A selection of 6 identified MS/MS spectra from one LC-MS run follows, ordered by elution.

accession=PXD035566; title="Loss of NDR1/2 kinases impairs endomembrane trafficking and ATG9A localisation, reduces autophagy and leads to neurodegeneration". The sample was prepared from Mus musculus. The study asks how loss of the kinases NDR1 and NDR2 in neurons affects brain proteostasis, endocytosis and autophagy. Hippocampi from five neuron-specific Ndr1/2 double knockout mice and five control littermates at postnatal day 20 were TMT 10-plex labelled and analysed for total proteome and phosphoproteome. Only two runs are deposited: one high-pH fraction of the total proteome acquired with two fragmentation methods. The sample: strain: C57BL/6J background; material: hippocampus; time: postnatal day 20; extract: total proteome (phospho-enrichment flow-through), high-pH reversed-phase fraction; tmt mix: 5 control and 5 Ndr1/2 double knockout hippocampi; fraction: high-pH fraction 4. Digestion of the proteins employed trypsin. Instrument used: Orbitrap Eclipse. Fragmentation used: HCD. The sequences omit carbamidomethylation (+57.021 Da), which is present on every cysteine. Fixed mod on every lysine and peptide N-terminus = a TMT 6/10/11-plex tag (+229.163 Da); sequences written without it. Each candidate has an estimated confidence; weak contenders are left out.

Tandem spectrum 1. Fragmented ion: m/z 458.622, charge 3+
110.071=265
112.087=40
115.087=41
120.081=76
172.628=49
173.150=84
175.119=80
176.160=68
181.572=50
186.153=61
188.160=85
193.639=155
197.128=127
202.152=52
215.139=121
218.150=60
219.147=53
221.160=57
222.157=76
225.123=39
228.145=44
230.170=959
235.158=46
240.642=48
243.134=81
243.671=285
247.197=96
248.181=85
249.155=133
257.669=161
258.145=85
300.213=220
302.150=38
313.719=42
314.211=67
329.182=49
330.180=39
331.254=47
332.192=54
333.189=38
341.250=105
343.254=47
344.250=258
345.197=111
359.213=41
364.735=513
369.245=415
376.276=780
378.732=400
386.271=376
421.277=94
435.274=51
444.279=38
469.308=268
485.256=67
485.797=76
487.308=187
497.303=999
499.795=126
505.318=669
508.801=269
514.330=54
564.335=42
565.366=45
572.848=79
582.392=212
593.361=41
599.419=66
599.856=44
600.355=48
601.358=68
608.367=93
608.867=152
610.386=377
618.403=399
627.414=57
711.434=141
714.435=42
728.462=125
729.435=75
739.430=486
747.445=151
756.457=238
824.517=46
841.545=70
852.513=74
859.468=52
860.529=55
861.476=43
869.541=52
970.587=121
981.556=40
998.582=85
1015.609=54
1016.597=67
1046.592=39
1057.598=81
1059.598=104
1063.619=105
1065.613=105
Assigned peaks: y1 +K 376.276, y2 +E 505.318, y3 +L 618.403, y4 +E 747.445, y5 +L 860.529, b1 +R 386.271, b1^2+ 193.639, b2 +Q 514.330, b2^2+ 257.669, b3 +L 627.414, b3^2+ 314.211, b4 +E 756.457, b4^2+ 378.732, b5 +L 869.541, b5^2+ 435.274, b6 +E 998.582, b6^2+ 499.795, y2-18 487.308, y4-18 729.435, y6-18^2+ 485.797, b2-17 497.303, b2-17^2+ 249.155, b3-17 610.386, b4-17 739.430, b5-17 852.513, b6-17 981.556, a3 599.419, a4 728.462, a5 841.545, a6 970.587, int(LE-28) 215.139, int(LE-18) 225.123, int(LE) 243.134, imm. R-17 112.087, intact tag 230.170
Suggested sequence: RQLELEK
Est. probability: 0.99
Share of listed intensity explained: 55%; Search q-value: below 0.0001

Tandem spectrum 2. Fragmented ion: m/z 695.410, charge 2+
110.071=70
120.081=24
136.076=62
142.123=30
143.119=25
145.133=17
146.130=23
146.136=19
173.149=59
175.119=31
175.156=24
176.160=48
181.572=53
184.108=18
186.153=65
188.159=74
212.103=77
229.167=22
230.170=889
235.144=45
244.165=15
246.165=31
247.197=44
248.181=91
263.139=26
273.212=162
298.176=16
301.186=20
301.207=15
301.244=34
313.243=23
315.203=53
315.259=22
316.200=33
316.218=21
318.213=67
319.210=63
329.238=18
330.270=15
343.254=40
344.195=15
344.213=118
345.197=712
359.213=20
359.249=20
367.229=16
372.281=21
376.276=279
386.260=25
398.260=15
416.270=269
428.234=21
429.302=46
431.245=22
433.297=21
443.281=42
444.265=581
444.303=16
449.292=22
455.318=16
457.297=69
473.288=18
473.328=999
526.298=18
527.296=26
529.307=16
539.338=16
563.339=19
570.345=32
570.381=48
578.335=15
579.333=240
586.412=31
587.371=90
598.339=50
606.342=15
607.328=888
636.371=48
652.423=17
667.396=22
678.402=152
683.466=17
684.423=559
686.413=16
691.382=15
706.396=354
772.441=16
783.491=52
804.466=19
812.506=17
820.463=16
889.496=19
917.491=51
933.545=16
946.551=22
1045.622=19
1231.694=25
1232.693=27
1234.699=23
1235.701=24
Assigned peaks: y1 +K 376.276, y2 +P 473.328, y3 +N 587.371, y4 +P 684.423, y5 +V 783.491, y6 +Y 946.551, y7 +V 1045.622, b1 +D 345.197, b2 +V 444.265, b3 +Y 607.328, b4 +V 706.396, b6 +PN 917.491, y1-17 359.249, y2-18 455.318, y3-17 570.345, y4-17 667.396, a2 416.270, a3 579.333, a4 678.402, a6 889.496, int(PN-28) 184.108, int(PN) 212.103, int(VY-28) 235.144, int(VY) 263.139, imm. Y 136.076, intact tag 230.170
Suggested sequence: DVYVPNPK
Est. probability: 0.99
Share of listed intensity explained: 73%; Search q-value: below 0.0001

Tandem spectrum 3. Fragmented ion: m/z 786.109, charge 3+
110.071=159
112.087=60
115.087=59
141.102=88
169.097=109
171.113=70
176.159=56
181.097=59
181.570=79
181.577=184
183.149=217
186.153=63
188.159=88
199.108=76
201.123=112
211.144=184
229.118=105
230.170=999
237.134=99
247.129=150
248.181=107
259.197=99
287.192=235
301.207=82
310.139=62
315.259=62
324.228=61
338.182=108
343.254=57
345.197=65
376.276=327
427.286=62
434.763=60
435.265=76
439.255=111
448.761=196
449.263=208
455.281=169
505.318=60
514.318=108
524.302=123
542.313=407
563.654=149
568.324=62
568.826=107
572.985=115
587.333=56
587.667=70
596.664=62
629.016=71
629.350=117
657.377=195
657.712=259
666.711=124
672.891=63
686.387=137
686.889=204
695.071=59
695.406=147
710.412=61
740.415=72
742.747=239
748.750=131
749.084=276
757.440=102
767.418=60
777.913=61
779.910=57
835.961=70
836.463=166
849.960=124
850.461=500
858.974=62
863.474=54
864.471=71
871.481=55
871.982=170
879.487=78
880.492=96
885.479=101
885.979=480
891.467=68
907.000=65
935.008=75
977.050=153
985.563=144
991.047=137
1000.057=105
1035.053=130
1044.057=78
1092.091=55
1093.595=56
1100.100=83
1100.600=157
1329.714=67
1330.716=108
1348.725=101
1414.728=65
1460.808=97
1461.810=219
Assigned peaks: y2 +DL 247.129, y8 871.481, y14 1460.808, b1 +G 287.192, b3 +PA 455.281, b4 +S 542.313, b6 +PT 740.415, b7^2+ +R 448.761, b10^2+ +PAA 568.324, y2-18 229.118, b4-18 524.302, b7-17 879.487, b12-17^2+ 686.387, b15-17^2+ 849.960, b16-17^2+ 885.479, a1 259.197, a3 427.286, a4 514.318, imm. R-17 112.087, intact tag 230.170, b7^2+ isotope 449.263, b12-17^2+ isotope 686.889
Suggested sequence: GPASPTRPAAPRPTEAPLLDL
Est. probability: 0.90
Share of listed intensity explained: 30%; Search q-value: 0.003

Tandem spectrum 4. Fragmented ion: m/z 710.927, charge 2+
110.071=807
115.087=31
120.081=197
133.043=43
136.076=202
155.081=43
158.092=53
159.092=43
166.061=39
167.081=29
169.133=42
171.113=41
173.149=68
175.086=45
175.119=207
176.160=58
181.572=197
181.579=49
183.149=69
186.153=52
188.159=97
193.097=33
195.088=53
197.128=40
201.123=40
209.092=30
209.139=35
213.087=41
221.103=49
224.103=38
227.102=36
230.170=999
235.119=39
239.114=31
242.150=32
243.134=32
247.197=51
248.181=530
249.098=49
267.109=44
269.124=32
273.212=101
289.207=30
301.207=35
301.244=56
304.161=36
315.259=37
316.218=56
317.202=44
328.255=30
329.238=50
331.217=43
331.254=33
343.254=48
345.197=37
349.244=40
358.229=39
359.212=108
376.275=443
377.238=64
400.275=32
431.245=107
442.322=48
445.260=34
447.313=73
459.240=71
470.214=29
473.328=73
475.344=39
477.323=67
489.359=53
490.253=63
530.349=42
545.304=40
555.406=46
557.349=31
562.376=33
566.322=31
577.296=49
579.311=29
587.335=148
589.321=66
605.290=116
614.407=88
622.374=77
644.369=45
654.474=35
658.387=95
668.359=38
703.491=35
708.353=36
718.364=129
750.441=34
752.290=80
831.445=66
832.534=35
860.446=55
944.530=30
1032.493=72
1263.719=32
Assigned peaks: y1 +K 376.275, y2 +T 477.323, y4 +II 703.491, y5 +E 832.534, b1 +E 359.212, b2 +M 490.253, b3 +V 589.321, b4 +E 718.364, b5 +I 831.445, b6 +I 944.530, a1 331.217, intact tag 230.170
Suggested sequence: EMVEIITK
Est. probability: 0.90
Share of listed intensity explained: 25%; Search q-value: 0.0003

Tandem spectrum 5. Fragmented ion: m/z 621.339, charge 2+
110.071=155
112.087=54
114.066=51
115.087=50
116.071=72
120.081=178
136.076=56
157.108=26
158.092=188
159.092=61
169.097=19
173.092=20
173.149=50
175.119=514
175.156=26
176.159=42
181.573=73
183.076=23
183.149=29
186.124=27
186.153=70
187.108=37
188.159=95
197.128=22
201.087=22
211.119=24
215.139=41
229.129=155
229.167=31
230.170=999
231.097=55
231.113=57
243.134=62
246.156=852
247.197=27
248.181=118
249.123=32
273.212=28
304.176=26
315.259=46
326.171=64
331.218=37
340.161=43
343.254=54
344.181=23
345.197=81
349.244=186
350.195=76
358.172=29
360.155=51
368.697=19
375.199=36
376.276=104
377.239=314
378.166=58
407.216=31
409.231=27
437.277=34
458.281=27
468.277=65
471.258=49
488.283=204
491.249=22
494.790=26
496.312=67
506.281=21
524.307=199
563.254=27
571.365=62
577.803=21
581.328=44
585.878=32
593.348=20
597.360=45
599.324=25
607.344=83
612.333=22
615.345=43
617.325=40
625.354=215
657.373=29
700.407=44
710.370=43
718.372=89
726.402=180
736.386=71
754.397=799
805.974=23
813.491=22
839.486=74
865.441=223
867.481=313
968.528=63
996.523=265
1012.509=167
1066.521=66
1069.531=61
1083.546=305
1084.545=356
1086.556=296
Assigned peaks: y1 +R 175.119, y2 +A 246.156, y3 +E 375.199, y4 +L 488.283, y5 +E 617.325, y6 +T 718.372, y7 +F 865.441, b1 +F 377.239, b2 +F 524.307, b3 +T 625.354, b4 +E 754.397, b5 +L 867.481, b6 +E 996.523, y1-18 157.108, y1-17 158.092, y2-17 229.129, y3-17 358.172, y4-17 471.258, b3-18 607.344, b4-18 736.386, a1 349.244, a2 496.312, a3 597.360, a4 726.402, a5 839.486, a6 968.528, p-18^2+ 612.333, int(EA-28) 173.092, int(EA-18) 183.076, int(EA) 201.087, int(EL-28) 215.139, int(TE) 231.097, int(FT-18) 231.113, int(EL) 243.134, int(FT) 249.123, int(TEL-18) 326.171, int(TEL) 344.181, int(FTE-18) 360.155, int(FTE) 378.166, int(FTEL) 491.249, imm. R-17 112.087, imm. F 120.081, intact tag 230.170
Suggested sequence: FFTELEAR
Est. probability: 0.99
Share of listed intensity explained: 66%; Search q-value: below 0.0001

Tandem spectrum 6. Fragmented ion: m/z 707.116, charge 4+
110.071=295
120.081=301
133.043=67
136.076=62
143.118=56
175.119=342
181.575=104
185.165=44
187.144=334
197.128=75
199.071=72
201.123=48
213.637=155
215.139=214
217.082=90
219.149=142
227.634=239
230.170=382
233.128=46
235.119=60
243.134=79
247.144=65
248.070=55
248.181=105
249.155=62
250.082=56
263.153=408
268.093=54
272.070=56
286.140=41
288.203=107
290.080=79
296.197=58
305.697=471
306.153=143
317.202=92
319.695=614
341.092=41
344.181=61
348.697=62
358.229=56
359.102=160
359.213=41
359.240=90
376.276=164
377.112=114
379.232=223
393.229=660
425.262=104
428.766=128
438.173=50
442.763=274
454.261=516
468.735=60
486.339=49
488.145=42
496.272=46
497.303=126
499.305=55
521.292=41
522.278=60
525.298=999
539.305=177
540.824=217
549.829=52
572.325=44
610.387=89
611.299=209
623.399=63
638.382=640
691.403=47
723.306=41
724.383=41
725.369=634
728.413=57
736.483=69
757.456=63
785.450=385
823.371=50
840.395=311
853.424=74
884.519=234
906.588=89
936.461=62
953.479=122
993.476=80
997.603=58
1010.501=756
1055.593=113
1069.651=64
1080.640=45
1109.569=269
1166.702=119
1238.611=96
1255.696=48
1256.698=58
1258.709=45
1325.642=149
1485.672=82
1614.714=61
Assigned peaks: y1 +R 175.119, y2 +I 288.203, y3 +H 425.262, y4 +N 539.305, y6 +GE 725.369, y7 +D 840.395, y8 +L 953.479, y9 +G 1010.501, y10 +V 1109.569, y11 +E 1238.611, y12 +S 1325.642, y13 +C 1485.672, y14 +E 1614.714, b1 +S 317.202, b2 +H 454.261, b2^2+ 227.634, b3 +A 525.298, b3^2+ 263.153, b4 +I 638.382, b4^2+ 319.695, b5 +F 785.450, b5^2+ 393.229, b6 +V 884.519, b6^2+ 442.763, b7 +I 997.603, b7^2+ 499.305, b8^2+ +T 549.829, y4-18 521.292, y4-17 522.278, y7-17 823.371, y8-17 936.461, y8-17^2+ 468.735, y9-17 993.476, y11-17^2+ 611.299, b8-18 1080.640, b8-18^2+ 540.824, a3 497.303, a4 610.387, a5 757.456, int(IT-28) 187.144, int(IT-18) 197.128, int(SE-18) 199.071, int(IT) 215.139, int(SE) 217.082, int(FV-28) 219.149, int(IE) 243.134, int(FV) 247.144, int(CS) 248.070, int(EC-18) 272.070, int(EVG) 286.140, int(EC) 290.080, int(TIE) 344.181, int(ECS-18) 359.102, int(ECS) 377.112, int(GENH) 438.173, imm. H 110.071, imm. F 120.081, imm. C(cam) 133.043, intact tag 230.170
Suggested sequence: SHAIFVITIECSEVGLDGENHIR
Est. probability: 0.99
Share of listed intensity explained: 78%; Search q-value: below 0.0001